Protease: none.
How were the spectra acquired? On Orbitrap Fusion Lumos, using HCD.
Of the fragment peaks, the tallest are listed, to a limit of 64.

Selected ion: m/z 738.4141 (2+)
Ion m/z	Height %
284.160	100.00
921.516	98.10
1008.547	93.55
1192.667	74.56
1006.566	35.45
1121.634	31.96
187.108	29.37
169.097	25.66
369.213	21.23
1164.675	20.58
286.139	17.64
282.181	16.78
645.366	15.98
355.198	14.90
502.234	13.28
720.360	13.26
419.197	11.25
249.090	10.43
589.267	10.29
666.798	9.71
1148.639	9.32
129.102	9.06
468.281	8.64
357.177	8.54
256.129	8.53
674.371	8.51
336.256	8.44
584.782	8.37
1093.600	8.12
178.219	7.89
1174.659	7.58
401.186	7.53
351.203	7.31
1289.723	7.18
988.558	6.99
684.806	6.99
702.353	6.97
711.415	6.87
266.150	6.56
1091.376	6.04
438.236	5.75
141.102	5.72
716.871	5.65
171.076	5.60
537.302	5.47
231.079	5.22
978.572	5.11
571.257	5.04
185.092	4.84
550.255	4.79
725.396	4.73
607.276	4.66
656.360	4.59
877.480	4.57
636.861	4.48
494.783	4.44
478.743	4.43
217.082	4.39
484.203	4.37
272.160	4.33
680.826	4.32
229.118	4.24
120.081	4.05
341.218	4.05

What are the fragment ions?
[(169.097, "b(2)-H2O"), (185.092, "SP internal"), (187.108, "b(2)"), (256.129, "SPA internal"), (266.150, "b(3)-H2O"), (272.160, "ALS internal"), (282.181, "PAL internal"), (284.160, "b(3)"), (286.139, "SPT internal"), (355.198, "b(4)"), (369.213, "SPAL internal"), (468.281, "b(5)"), (537.302, "b(6)-H2O"), (645.366, "b(13) 2+"), (725.396, "y(7)"), (921.516, "y(9)"), (1008.547, "y(10)"), (1121.634, "y(11)"), (1164.675, "a(12)"), (1174.659, "b(12)-H2O"), (1192.667, "b(12)"), (1289.723, "b(13)")]

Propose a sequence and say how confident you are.
VSPALSPVRSPTPPA
How sure: very high
Lower-ranked matches: none close

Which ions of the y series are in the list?
y7, y9, y10 and y11.